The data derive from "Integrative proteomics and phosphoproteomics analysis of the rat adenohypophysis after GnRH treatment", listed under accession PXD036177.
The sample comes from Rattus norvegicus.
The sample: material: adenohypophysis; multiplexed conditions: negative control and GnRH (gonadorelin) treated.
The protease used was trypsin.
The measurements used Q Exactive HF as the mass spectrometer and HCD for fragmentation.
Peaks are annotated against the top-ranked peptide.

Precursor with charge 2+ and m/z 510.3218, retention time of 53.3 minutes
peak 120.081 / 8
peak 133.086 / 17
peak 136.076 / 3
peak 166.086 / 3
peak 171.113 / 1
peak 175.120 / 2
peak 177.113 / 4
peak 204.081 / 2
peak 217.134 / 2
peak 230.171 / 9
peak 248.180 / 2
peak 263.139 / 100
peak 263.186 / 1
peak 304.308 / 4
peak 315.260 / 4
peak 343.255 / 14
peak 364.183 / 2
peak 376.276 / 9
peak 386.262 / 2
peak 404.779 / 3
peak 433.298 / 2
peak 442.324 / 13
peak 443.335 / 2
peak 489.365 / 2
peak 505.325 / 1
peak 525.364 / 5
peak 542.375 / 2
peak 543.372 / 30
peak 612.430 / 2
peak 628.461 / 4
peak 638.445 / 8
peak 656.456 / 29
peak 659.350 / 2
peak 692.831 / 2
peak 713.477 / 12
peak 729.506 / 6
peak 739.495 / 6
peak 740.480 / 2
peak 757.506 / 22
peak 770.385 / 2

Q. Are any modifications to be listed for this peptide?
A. Yes. Mods: a TMT 6/10/11-plex tag on the N-terminus.

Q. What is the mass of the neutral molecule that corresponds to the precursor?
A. Mass (neutral) 1018.629 Da, computed as (m/z − 1.00728) × 2.

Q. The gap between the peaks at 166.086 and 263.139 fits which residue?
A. The gap is 97.053, which matches proline (P), residue mass 97.053.

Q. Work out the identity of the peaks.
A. y1 +F 166.086, y2 +P 263.139, y3 +T 364.183, b1 +[TMT6plex]-I 343.255, b2 +V 442.324, b3 +T 543.372, b4 +L 656.456, b5 +T 757.506, b3-H2O 525.364, b4-H2O 638.445, b5-H2O 739.495, a1 315.260, a4 628.461, a5 729.506, imm F 120.081, cleaved tag 230.171

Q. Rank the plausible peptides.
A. {"[TMT6plex]-IVTLTPF": "confident, 99%"}

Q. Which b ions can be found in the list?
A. b1, b2, b3, b4 and b5.